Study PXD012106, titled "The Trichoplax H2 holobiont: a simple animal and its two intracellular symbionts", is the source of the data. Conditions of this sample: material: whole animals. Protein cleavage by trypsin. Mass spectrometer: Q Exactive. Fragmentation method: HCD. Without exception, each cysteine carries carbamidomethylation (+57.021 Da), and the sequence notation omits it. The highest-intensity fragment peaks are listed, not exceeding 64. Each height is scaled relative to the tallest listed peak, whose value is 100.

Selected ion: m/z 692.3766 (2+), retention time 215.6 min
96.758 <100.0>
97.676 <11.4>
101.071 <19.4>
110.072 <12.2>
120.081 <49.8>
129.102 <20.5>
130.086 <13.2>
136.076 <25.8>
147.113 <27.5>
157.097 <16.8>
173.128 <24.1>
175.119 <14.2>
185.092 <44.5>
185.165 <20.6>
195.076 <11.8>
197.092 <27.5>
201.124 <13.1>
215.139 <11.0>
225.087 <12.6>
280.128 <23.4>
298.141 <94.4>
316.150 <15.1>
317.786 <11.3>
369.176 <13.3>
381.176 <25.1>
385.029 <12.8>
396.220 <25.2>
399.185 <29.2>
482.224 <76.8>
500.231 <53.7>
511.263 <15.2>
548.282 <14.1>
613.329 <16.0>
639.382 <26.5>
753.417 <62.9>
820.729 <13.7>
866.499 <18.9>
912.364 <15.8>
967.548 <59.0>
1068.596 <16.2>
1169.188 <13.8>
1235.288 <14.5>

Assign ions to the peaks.
y1 +K (147.113), y6 (639.382), y7 +N (753.417), y8 +I (866.499), y9 +T (967.548), y10 +T (1068.596), b3 +[+42.0106]-ATT (316.150), y1-H2O (129.102), y1-NH3 (130.086), b2-H2O (197.092), b3-H2O (298.141), b4-H2O (399.185), b5-H2O (500.231), b6-H2O (613.329), int. TI (215.139), int. NPLA (396.220)

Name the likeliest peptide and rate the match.
[+42.0106]-ATTTTINPLANPK
Match confidence: confident

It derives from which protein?
MYND-type domain-containing protein (TRIADDRAFT_57374, B3RZ96, Trichoplax adhaerens), residues 2 to 14.

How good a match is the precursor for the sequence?
The error is -1.4 ppm relative to the theoretical m/z of 692.3775.

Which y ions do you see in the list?
y1, y6, y7, y8, y9 and y10.